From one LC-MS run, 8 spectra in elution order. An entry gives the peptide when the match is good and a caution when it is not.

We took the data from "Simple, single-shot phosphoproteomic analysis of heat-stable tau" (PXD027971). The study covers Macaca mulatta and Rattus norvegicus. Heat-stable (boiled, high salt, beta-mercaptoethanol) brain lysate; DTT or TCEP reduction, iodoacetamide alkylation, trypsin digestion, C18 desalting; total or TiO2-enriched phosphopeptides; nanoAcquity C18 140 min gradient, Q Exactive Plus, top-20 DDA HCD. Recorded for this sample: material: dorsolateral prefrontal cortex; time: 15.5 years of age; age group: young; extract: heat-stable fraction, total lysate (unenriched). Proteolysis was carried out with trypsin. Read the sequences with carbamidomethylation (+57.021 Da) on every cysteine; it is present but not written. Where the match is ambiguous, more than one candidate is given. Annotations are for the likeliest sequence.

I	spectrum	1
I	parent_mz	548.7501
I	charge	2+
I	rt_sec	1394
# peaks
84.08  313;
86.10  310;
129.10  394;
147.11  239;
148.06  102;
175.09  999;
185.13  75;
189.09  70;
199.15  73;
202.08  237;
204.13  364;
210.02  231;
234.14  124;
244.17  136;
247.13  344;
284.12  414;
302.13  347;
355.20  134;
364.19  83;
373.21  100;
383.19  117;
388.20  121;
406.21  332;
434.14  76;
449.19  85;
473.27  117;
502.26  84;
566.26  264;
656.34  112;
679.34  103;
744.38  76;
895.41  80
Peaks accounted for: 147.11 (y1), 566.26 (y5), 679.34 (y6), 895.41 (y8), 202.08 (b2), 129.10 (y1-18), 502.26 (y5-64), 744.38 (y7-64), 84.08 (Imm-K-17), 86.10 (Imm-L/I)
Suggested sequence: SNSEISGQM(+15.99)K
Certainty: 90%

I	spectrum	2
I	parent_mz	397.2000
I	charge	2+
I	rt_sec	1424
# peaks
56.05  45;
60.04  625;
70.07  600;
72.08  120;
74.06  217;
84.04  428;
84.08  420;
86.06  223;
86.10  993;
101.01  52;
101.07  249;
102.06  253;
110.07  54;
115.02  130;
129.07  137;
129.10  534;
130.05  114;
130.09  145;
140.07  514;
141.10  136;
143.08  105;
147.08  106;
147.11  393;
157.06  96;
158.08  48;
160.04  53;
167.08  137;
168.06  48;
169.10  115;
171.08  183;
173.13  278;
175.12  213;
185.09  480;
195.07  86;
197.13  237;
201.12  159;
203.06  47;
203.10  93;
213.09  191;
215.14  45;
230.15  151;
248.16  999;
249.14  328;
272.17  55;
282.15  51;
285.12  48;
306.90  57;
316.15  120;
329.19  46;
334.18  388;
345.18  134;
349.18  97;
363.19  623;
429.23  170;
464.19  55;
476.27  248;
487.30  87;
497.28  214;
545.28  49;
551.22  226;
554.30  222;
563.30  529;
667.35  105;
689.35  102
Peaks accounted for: 147.11 (y1), 248.16 (y2), 363.19 (y3), 476.27 (y4), 563.30 (y5), 282.15 (y5^2+), 129.10 (y1-18), 130.09 (y1-17), 230.15 (y2-18), 345.18 (y3-18), 545.28 (y5-18), 213.09 (b2-18), 102.06 (a1), 203.10 (a2), 316.15 (SLD internal), 60.04 (Imm-S), 74.06 (Imm-T), 84.04 (Imm-E-18), 84.08 (Imm-K-17), 86.10 (Imm-L/I)
Suggested sequence: ETSLDTK
Certainty: 95%

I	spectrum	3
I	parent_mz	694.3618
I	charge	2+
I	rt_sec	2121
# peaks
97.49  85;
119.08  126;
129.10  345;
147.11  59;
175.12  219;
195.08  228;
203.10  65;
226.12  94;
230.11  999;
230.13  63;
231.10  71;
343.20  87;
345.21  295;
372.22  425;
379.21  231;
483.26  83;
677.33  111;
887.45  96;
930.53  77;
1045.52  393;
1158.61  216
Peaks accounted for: 147.11 (y1), 372.22 (y3), 887.45 (y8), 1045.52 (y10), 1158.61 (y11), 230.11 (b2), 343.20 (b3), 129.10 (y1-18), 483.26 (b5-18), 226.12 (QP internal)
Suggested sequence: TQISAAQSTQPQK
Certainty: 90%

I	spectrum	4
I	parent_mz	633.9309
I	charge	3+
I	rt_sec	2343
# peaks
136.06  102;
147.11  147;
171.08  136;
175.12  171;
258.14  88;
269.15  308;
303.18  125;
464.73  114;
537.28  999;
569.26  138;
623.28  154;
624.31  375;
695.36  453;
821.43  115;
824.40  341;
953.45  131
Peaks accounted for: 175.12 (y1), 303.18 (y2), 537.28 (y4), 269.15 (y4^2+), 624.31 (y5), 695.36 (y6), 824.40 (y7), 953.45 (y8), 623.28 (b6-98)
Suggested sequence: LSEHSS(+79.97)PEEEASPHQR
Certainty: 65%
Could also be: LSEHS(+79.97)SPEEEASPHQR (20%); LS(+79.97)EHSSPEEEASPHQR (10%)
Localization is not certain.

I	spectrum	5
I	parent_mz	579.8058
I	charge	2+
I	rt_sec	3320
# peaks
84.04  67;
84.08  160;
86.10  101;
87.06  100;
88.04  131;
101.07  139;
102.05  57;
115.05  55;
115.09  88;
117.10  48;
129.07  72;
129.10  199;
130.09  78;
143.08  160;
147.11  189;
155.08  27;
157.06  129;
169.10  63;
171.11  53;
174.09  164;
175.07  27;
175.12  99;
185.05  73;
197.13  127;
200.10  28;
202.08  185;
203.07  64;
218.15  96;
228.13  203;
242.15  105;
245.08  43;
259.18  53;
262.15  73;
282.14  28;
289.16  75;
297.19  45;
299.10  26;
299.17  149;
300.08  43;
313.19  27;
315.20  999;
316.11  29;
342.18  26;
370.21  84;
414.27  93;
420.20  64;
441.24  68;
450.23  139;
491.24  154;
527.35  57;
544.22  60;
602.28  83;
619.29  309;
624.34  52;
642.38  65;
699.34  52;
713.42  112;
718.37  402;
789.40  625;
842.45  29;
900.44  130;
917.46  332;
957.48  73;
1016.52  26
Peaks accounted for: 175.12 (y1), 289.16 (y2), 420.20 (y3), 491.24 (y4), 619.29 (y5), 718.37 (y6), 789.40 (y7), 917.46 (y8), 1016.52 (y9), 143.08 (b2), 242.15 (b3), 370.21 (b4), 441.24 (b5), 900.44 (y8-17), 115.09 (a2), 299.17 (AVQ internal), 84.04 (Imm-Q-17), 87.06 (Imm-N), 101.07 (Imm-Q)
Suggested sequence: AAVQAVQAMNR
Certainty: 99%
Likely also present: NSDEADLVPAK, 2+, precursor 579.79. Ions: 147.11 (y1), 202.08 (b2), 218.15 (y2), 315.20 (y3), 414.27 (y4), 527.35 (y5), 642.38 (y6), 713.42 (y7), 957.48 (y9)

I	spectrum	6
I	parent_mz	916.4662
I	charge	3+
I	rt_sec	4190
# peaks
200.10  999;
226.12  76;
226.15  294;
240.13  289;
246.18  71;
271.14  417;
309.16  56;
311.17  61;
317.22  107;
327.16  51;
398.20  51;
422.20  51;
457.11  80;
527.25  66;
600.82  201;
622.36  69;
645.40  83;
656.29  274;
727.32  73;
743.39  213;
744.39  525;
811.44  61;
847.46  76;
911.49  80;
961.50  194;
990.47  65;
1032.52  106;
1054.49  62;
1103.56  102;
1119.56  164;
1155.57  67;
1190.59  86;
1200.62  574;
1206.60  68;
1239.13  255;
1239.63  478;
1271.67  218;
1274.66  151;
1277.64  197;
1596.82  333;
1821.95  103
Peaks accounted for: 246.18 (y2), 317.22 (y3), 645.40 (y6), 847.46 (y8), 961.50 (y9), 1032.52 (y10), 1103.56 (y11), 1200.62 (y12), 600.82 (y12^2+), 1271.67 (y13), 1596.82 (y16), 1821.95 (y18), 911.49 (y18^2+), 1119.56 (y22^2+), 1190.59 (y24^2+), 1239.13 (y25^2+), 1274.66 (y26^2+), 200.10 (b2), 271.14 (b3), 743.39 (y7-17), 422.20 (b5-17), 226.15 (PK internal), 240.13 (APA internal), 311.17 (APAA internal), 327.16 (PAAS internal), 398.20 (PAASA internal), 527.25 (PAASAE internal), 622.36 (PKPVEA internal), 1239.63 (y25^2+ 13C)
Suggested sequence: AQAPAASAEEPKPVEAPAANSDQTVAVK
Certainty: 99%

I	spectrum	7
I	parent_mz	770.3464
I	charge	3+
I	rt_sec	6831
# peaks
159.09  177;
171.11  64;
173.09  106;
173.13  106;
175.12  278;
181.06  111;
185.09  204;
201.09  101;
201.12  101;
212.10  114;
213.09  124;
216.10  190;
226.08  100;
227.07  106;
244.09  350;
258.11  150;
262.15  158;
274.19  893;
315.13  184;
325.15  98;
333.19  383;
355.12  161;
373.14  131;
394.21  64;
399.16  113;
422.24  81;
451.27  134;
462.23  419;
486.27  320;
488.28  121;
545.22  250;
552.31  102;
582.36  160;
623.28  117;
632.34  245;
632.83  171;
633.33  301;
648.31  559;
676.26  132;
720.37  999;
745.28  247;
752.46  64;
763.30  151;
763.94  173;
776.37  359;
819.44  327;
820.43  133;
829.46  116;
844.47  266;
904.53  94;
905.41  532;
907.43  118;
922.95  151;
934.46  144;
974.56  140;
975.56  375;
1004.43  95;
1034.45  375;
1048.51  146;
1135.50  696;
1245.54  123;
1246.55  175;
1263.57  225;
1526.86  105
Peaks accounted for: 175.12 (y1), 262.15 (y2), 333.19 (y3), 462.23 (y4), 648.31 (y5), 776.37 (y6), 905.41 (y7), 1034.45 (y8), 1135.50 (y9), 1263.57 (y10), 171.11 (b2), 1245.54 (y10-18), 623.28 (y10-18^2+), 545.22 (PSSASD internal), 159.09 (Imm-W), 1246.55 (y10-18 13C)
Suggested sequence: GLPSSASDMSLQTEEQWEASR
Certainty: 99%

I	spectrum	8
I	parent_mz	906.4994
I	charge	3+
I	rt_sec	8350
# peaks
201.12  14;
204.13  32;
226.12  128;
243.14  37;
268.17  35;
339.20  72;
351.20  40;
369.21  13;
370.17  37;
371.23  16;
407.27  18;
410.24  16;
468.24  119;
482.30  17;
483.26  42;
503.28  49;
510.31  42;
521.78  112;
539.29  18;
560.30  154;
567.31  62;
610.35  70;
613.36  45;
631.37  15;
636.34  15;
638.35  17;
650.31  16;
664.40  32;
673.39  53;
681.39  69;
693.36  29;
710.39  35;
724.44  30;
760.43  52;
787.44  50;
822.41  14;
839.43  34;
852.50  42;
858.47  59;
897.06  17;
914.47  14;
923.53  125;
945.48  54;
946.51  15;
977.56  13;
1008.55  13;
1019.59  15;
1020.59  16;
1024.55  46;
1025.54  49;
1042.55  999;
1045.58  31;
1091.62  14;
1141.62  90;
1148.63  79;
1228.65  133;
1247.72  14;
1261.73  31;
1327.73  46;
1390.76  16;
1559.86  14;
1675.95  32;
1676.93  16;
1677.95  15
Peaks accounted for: 204.13 (y2), 503.28 (y5), 560.30 (y6), 673.39 (y7), 787.44 (y8), 858.47 (y9), 945.48 (y10), 1042.55 (y11), 521.78 (y11^2+), 1141.62 (y12), 1228.65 (y13), 1327.73 (y14), 243.14 (b3), 510.31 (b6), 724.44 (b8), 852.50 (b9), 923.53 (b10), 1020.59 (b11), 1148.63 (b12), 1261.73 (b13), 631.37 (b13^2+), 1390.76 (b14), 1675.95 (b17), 1024.55 (y11-18), 1025.54 (y11-17), 1045.58 (y21-17^2+), 226.12 (b3-17), 1559.86 (b16-17), 268.17 (PGL internal), 339.20 (PQL internal), 369.21 (PGLT internal), 370.17 (PSAN internal), 410.24 (IQAP internal), 468.24 (PQLE internal), 483.26 (PSANI internal), 567.31 (PQLEV internal), 610.35 (PGLTIQ internal)
Suggested sequence: GGKPGLTIQAPQLEVSVPSANIGGLEGK
Certainty: 99%